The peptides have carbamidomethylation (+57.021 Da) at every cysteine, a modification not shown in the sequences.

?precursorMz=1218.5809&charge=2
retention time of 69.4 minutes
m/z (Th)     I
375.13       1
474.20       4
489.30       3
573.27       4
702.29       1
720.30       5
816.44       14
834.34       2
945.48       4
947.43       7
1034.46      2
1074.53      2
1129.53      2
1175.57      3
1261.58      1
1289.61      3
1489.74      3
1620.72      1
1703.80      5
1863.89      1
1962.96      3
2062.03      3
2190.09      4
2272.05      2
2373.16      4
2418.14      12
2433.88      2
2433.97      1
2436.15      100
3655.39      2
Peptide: DMQVVM(ox)GGLSLNTEEPTEQTIK
Reliability: confident, 99%
Modifications: oxidation on M6
Chemical formula: C101H170N26O39S2
Precursor error: -3.6 ppm
Share of listed intensity explained: 87%
Cleavages seen: 14 of 21
Observed mass: 2435.147 Da
Order taken from the database: D1-M2, P16-E18, Q19-K22
Interpreted peaks: 2436.15 p; 816.44 y7; 947.43 b9; 720.30 b6; 573.27 b5; 474.20 b4; 945.48 y8; 2190.09 y20; 1289.61 y11; 1962.96 y18; 2062.03 y19; 1489.74 y13; 489.30 y4; 1175.57 y10; 1129.53 b11-H2O; 834.34 b8; 1034.46 b10; 2272.05 b21-H2O; 1074.53 y9; 1863.89 y17; 1261.58 b12; 1620.72 b15; 702.29 b6-H2O; 375.13 b3

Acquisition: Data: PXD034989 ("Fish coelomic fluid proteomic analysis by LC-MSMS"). The sample was digested using trypsin. Acquired on timsTOF Pro.